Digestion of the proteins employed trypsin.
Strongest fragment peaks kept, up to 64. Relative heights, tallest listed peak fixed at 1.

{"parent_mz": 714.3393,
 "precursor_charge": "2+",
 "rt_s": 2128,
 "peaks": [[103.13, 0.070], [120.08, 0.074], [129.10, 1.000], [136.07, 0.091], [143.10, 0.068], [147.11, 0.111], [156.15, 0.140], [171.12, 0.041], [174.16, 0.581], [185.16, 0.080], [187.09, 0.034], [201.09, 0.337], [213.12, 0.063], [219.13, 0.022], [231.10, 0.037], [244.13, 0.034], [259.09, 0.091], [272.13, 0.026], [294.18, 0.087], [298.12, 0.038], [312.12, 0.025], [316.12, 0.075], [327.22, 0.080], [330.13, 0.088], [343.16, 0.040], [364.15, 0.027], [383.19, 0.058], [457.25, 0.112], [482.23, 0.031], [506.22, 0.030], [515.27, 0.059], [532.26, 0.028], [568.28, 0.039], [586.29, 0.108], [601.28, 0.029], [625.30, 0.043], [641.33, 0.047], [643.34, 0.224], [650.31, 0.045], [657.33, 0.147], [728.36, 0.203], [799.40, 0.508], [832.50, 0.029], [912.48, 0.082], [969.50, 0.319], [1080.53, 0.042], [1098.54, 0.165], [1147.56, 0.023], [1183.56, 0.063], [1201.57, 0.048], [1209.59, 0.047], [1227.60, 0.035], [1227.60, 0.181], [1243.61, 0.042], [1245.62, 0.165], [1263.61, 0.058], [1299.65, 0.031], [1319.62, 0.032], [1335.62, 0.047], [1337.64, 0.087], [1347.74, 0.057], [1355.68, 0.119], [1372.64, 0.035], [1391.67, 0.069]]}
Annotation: immonium F (120.08); y1-H2O (129.10); immonium Y (136.07); b2 (201.09); y2 (294.18); b3-H2O (312.12); b3 (330.13); internal-AAAE (343.16); internal-AEY (364.15); y3 (457.25); y4-H2O (568.28); y4 (586.29); y5 (657.33); y6 (728.36); y7 (799.40); y8 (912.48); y9 (969.50); y10 (1098.54); y11-H2O (1209.59); y11 (1227.60)
Putative IDs: {"AEEEGIAAAEYFK": 0.99}
Chemical formula: C64H94N14O23; Theoretical neutral mass: 1426.6616 Da; Backbone bonds with an ion: 10 of 12; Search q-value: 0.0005; Precursor neutral mass: 1426.664 Da; Order taken from the database: A1-E2, F12-K13